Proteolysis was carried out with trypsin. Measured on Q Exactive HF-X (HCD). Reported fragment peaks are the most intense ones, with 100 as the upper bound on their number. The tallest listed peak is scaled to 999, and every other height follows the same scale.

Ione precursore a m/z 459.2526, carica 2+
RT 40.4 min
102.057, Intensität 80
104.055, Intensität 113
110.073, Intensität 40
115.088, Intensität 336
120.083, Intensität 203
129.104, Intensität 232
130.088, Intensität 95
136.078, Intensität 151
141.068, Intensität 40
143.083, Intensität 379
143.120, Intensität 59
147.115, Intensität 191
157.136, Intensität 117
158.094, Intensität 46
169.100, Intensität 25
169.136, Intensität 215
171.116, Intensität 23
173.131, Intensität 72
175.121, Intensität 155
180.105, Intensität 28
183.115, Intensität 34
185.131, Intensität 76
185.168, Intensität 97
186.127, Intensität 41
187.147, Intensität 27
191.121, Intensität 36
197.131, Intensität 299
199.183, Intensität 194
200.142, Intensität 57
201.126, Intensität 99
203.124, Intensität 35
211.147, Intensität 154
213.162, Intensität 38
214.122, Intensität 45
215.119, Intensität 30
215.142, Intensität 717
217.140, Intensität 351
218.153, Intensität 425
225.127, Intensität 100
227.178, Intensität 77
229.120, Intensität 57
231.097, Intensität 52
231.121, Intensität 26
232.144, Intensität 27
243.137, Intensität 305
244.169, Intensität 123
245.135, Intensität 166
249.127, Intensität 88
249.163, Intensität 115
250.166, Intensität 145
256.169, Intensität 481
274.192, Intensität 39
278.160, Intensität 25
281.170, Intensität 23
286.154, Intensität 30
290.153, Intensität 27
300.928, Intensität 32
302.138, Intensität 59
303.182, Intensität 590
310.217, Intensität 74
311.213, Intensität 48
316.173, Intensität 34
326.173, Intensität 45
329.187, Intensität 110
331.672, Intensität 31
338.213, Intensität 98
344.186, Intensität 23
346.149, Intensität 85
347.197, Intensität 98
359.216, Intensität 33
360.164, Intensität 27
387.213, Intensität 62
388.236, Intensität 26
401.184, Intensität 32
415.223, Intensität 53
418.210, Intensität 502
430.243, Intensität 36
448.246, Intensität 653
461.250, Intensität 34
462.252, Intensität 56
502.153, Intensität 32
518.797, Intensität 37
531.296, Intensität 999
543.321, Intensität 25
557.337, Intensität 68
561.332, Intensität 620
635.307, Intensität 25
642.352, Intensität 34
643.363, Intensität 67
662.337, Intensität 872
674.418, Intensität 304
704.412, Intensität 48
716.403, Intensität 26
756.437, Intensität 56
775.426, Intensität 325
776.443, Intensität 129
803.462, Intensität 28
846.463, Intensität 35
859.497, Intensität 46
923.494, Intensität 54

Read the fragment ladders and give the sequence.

The 2+ precursor ion, m/z 459.2526, has neutral mass 916.491 Da.

Take water plus a proton (19.018) as the start and read the y series from the C-terminus:
y1 175.121: +156.103 = R
y2 232.144: +57.023 = G
y3 303.182: +71.038 = A
y4 418.210: +115.028 = D
y5 531.296: +113.086 = L/I
y6 662.337: +131.041 = M
y7 775.426: +113.089 = L/I
y8 846.463: +71.037 = A
Spacing between the final y ion and MH+: 71.03 = A

b series, reading in from the N-terminus, initial value a proton (1.007):
b2 143.083: +142.076 = maybe A + A
b3 256.169: +113.086 = L/I
b4 387.213: +131.044 = M

Result: AALMIDAGR, 916.480 Da (calculated). Note that the steps do not separate L from I.

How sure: high
Marked peaks: M immonium at 104.055, a2 at 115.088, b2 at 143.083, y1-NH3 at 158.094, y1 at 175.121, y2-NH3 at 215.119, y2 at 232.144, b3 at 256.169, y3-NH3 at 286.154, y3 at 303.182, int(ALM) at 316.173, y6 2+ at 331.672, a4 at 359.216, int(MID) at 360.164, b4 at 387.213, y4-NH3 at 401.184, y8-NH3 2+ at 415.223, y4 at 418.210, y5 at 531.296, y6 at 662.337, y7 at 775.426, y8 at 846.463